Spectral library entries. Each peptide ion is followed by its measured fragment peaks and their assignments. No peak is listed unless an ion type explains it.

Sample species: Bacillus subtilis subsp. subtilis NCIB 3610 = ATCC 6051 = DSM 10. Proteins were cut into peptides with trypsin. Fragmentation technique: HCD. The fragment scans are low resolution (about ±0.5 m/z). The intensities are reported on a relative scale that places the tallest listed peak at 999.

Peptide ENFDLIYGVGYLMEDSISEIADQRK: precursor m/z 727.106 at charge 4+
#1 mass=216.11;height=213 a2 or y3^2
#2 mass=227.10;height=233 b2-NH3
#3 mass=244.10;height=288 b2
#4 mass=303.16;height=134 y2
#5 mass=413.22;height=145 y3-H2O
#6 mass=431.21;height=350 y3
#7 mass=488.16;height=259 b4-H2O
#8 mass=695.92;height=528 y12^2
#9 mass=732.35;height=242 b6
#10 mass=761.24;height=551 y13^2
#11 mass=818.03;height=759 y14^2
#12 mass=899.46;height=191 y15^2
#13 mass=928.10;height=999 y16^2
#14 mass=946.48;height=302 y8
#15 mass=947.41;height=198 y8 M+1
#16 mass=952.40;height=131 b8
How sure: 0.99

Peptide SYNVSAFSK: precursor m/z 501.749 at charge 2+
#1 mass=223.07;height=999 a2
#2 mass=234.23;height=142 y2
#3 mass=251.18;height=175 b2
#4 mass=381.26;height=159 y3
#5 mass=492.85;height=192 parent-H2O^2
#6 mass=539.14;height=321 y5
#7 mass=540.03;height=61 y5 M+1
#8 mass=638.34;height=123 y6
#9 mass=752.27;height=389 y7
#10 mass=753.20;height=177 y7 M+1
How sure: 0.99